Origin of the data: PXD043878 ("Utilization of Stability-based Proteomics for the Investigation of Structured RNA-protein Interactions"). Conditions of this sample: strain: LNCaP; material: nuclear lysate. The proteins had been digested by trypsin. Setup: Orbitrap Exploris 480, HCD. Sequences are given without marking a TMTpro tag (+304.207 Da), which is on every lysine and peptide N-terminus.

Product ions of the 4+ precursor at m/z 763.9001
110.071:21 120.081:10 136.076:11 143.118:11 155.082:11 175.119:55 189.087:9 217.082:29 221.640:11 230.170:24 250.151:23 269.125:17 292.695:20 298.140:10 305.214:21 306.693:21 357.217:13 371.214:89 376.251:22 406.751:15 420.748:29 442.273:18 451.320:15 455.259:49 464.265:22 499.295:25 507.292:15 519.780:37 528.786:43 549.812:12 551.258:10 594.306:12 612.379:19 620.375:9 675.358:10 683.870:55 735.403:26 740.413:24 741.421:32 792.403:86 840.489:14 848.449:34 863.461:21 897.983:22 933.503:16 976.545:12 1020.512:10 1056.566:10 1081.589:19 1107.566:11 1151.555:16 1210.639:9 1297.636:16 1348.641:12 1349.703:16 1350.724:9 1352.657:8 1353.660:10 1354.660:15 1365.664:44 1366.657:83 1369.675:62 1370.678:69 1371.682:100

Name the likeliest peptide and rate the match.
HGLEVSEMAVSELPGNPNAVWTVRR - high, 99%

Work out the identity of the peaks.
110.071 is imm(H); 155.082 is int(PG); 175.119 is y1; 189.087 is int(SE-CO); 217.082 is int(SE); 221.640 is b1²⁺; 250.151 is b2²⁺; 269.125 is int(PGN); 305.214 is tag ion; 306.693 is b3²⁺; 371.214 is b4²⁺; 420.748 is b5²⁺; 442.273 is b1; 455.259 is b6-H2O²⁺; 464.265 is b6²⁺; 499.295 is b2; 519.780 is b7-H2O²⁺; 528.786 is b7²⁺; 549.812 is y9²⁺; 551.258 is int(PGNPNA); 594.306 is b8²⁺; 612.379 is b3; 675.358 is y12-NH3²⁺; 683.870 is y12²⁺; 740.413 is y13²⁺; 741.421 is b4; 840.489 is b5; 848.449 is y15²⁺; 897.983 is y16²⁺; 933.503 is y17²⁺; 1056.566 is b7; 1081.589 is y9-NH3; 1349.703 is y12-NH3